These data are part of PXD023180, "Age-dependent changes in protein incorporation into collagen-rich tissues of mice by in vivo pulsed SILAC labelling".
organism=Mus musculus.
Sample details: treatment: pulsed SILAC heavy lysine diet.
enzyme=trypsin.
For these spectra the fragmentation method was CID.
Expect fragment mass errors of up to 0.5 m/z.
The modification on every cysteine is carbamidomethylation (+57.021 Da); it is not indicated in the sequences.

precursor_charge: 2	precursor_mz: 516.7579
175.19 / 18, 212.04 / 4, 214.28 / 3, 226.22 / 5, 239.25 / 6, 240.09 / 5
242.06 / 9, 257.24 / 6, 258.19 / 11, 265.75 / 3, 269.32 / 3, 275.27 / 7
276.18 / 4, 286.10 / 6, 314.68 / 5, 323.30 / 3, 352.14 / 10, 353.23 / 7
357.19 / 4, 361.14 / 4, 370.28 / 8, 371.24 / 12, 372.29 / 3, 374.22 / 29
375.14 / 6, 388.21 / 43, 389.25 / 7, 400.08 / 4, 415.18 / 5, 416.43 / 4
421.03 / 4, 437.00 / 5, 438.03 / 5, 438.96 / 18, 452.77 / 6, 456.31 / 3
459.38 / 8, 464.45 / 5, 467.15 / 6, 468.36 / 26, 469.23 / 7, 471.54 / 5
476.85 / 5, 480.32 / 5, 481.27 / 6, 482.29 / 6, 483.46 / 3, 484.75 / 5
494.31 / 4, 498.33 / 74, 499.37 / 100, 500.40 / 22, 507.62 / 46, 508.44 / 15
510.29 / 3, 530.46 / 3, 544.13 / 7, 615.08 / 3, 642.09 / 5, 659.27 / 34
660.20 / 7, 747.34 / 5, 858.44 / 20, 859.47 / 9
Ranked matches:
#1 REEEDAKR | 0.98
Elemental formula: C40H69N15O17 | Mass error: +1.6 ppm | Explained intensity: 29% | Backbone bonds with an ion: 5 of 7 | From protein: Troponin T, fast skeletal muscle (Tnnt3, Q9QZ47) | Residues: 142-149 | Order not fixed by the main ion series: E4-D5, A6-K7
Peaks accounted for:
175.19 y1
258.19 a2
357.19 y3-NH3
374.22 y3
375.14 y3+i
415.18 b3
438.96 y7(2+)
507.62 p-H2O(2+)
659.27 b5
660.20 b5+i
747.34 y6
858.44 b7
859.47 b7+i